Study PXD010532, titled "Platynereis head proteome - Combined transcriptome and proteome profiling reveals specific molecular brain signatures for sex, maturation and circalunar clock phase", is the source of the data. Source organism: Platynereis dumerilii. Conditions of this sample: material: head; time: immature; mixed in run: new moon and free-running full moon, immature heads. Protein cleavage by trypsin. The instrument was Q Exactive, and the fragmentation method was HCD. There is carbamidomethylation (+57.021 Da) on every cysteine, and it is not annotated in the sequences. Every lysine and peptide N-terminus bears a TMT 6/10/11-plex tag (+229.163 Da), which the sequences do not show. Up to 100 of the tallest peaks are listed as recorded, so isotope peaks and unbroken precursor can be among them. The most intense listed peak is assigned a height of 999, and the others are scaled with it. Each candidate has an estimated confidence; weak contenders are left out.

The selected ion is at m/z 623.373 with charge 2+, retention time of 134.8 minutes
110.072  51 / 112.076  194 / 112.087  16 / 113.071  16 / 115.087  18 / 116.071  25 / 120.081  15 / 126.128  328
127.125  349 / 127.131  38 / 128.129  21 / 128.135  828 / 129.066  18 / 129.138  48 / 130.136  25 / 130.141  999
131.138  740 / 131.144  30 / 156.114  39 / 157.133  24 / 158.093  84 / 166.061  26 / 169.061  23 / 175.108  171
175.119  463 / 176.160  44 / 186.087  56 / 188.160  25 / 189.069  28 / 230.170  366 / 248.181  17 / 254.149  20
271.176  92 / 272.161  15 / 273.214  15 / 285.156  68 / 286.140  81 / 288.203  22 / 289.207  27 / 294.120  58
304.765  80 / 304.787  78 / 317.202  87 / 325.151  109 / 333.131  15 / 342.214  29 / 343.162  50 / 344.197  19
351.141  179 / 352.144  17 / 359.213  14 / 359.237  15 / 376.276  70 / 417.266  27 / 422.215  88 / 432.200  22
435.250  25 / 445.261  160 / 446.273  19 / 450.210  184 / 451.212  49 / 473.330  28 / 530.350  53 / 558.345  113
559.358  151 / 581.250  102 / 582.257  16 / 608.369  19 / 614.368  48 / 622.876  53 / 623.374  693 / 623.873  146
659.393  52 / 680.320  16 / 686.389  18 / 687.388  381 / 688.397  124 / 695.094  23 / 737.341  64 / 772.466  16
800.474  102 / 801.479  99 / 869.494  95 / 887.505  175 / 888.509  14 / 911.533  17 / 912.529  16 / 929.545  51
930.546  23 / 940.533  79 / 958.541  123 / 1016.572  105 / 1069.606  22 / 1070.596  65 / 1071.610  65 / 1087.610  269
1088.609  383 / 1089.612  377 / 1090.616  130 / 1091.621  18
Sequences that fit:
  SQIEISAIR, near certain, 99%
Mods: only the fixed ones
Chemical formula: C51[13C]4H97N14[15N]O17
Cleavages seen: 8 of 8
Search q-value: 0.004
Neutral mass: 1244.731 Da
Labelled peaks: 175.119 -> y1+ +R; 288.203 -> y2+ +I; 359.237 -> y3+ +A; 446.273 -> y4+ +S; 559.358 -> y5+ +I; 929.545 -> y8+ +QIE; 317.202 -> b1+ +S; 445.261 -> b2+ +Q; 558.345 -> b3+ +I; 687.388 -> b4+ +E; 800.474 -> b5+ +I; 887.505 -> b6+ +S; 958.541 -> b7+ +A; 158.093 -> y1-NH3+; 271.176 -> y2-NH3+; 342.214 -> y3-NH3+; 911.533 -> y8-H2O+; 869.494 -> b6-H2O+; 940.533 -> b7-H2O+; 289.207 -> a1+; 417.266 -> a2+; 530.350 -> a3+; 659.393 -> a4+; 930.546 -> a7+; 614.368 -> prec-H2O++; 623.374 -> prec++; 254.149 -> internal-ISA-H2O; 272.161 -> internal-ISA; 112.087 -> imm R-NH3; 230.170 -> whole tag; 126.128 -> tag reporter; 127.125 -> tag reporter; 127.131 -> tag reporter; 128.129 -> tag reporter; 128.135 -> tag reporter; 129.138 -> tag reporter; 130.136 -> tag reporter; 130.141 -> tag reporter; 131.138 -> tag reporter; 131.144 -> tag reporter; 623.873 -> prec++ 13C; 688.397 -> b4+ 13C; 801.479 -> b5+ 13C; 888.509 -> b6+ 13C; 912.529 -> y8-H2O+ 13C